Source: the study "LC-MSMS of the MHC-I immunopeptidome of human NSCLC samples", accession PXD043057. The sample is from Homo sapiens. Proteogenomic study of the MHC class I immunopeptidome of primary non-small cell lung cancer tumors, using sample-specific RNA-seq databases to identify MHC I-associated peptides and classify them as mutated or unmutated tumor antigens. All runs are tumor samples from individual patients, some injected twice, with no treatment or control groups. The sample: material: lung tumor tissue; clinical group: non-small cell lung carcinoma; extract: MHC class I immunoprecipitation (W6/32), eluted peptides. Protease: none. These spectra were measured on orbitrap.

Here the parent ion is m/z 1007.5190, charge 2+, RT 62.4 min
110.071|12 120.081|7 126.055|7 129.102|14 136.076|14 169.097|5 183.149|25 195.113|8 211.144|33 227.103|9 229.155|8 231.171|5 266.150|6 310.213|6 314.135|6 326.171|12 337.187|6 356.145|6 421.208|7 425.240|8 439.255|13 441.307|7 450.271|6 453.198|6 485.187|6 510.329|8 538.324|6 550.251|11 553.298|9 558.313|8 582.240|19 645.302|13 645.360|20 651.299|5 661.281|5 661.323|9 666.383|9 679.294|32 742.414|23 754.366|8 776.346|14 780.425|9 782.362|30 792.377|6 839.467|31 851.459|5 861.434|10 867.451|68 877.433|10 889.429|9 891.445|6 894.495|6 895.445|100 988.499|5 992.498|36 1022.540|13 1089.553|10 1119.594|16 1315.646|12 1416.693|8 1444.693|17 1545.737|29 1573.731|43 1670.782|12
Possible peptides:
1) EMIRDHLPPPEEEPLVL [firm, 99%]
Elemental formula: C90H144N22O28S
Calculated mass: 2013.0241 Da
Matched intensity: 59%
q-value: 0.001
From protein: NADH-cytochrome b5 reductase 3 (CYB5R3, P00387)
Peak annotations: 110.071 -> imm(H); 231.171 -> y2+; 310.213 -> PLV internal; 356.145 -> PEE internal; 421.208 -> PPPE internal; 439.255 -> EPLV internal; 441.307 -> y4+; 453.198 -> PPEE internal; 485.187 -> PEEE internal; 550.251 -> PPPEE internal; 582.240 -> PPEEE internal; 645.302 -> b5+; 679.294 -> PPPEEE internal; 754.366 -> a6+; 782.362 -> b6+; 867.451 -> a7+; 877.433 -> b7-H2O+; 895.445 -> b7+; 992.498 -> b8+; 1022.540 -> y9+; 1089.553 -> b9+; 1119.594 -> y10+; 1315.646 -> b11+; 1416.693 -> a12+; 1444.693 -> b12+; 1545.737 -> a13+; 1573.731 -> b13+; 1670.782 -> b14+